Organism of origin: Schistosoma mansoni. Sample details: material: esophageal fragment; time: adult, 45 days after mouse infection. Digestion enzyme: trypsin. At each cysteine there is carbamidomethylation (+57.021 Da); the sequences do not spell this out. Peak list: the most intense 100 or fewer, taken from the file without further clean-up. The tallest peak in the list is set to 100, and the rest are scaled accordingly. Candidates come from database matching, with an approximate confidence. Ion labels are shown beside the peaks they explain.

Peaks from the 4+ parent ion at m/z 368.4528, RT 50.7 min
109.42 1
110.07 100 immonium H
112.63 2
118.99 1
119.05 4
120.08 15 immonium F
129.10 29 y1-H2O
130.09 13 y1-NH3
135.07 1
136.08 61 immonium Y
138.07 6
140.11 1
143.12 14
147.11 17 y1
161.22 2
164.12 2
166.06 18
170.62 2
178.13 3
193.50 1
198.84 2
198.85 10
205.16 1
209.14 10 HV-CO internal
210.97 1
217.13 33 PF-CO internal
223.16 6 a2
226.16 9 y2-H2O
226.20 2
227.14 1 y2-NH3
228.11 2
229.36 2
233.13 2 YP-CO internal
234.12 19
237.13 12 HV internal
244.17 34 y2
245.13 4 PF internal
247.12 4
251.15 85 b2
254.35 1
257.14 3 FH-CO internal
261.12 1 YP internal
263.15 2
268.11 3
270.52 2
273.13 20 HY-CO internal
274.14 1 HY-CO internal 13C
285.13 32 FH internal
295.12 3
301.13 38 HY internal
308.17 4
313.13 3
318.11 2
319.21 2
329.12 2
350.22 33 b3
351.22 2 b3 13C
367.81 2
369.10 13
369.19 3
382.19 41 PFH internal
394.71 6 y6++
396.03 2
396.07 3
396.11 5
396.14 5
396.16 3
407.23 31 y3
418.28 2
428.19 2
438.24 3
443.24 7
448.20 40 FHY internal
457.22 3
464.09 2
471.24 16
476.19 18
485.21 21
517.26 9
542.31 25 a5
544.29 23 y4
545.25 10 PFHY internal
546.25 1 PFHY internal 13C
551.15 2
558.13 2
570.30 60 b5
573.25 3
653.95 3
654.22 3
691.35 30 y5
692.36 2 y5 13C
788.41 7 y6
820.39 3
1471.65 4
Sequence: LHVYGLPFHYPK [0.99]
Mass error: +0.1 ppm
Matched intensity: 76%
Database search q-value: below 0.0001